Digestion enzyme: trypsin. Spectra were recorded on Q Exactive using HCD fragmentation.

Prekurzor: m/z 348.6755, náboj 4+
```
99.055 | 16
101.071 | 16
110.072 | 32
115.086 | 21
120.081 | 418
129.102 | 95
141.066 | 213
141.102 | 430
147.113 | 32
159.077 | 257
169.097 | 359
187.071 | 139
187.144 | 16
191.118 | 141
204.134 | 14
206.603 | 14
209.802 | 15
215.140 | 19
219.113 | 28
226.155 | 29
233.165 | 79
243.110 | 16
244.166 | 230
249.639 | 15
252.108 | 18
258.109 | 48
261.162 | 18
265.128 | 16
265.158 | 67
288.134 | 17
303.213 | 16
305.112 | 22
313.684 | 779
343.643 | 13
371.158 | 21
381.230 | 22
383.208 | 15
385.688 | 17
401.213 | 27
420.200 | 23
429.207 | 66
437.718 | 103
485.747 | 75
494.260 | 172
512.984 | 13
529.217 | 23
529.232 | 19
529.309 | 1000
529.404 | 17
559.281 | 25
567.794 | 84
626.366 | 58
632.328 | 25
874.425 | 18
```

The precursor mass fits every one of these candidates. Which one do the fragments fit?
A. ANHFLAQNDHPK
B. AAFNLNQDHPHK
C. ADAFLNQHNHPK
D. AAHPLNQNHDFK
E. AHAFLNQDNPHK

(C)
Compare the matched b and y ions: 4 for A, 3 for B, 11 for C, 1 for D and 3 for E.

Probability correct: 0.99
Fragment matches: 120.081: F immonium, 159.077: a2, 244.166: y2, 494.260: y8++, 191.118: y3++, 187.071: b2, 437.718: y7++, 129.102: y1-H2O, 567.794: y9++, 485.747: y8-NH3++, 429.207: y7-NH3++, 258.109: b3, 110.072: H immonium, 147.113: y1, 226.155: y2-H2O, 559.281: y9-NH3++, 632.328: y5, 381.230: y3, 874.425: y7, 101.071: Q immonium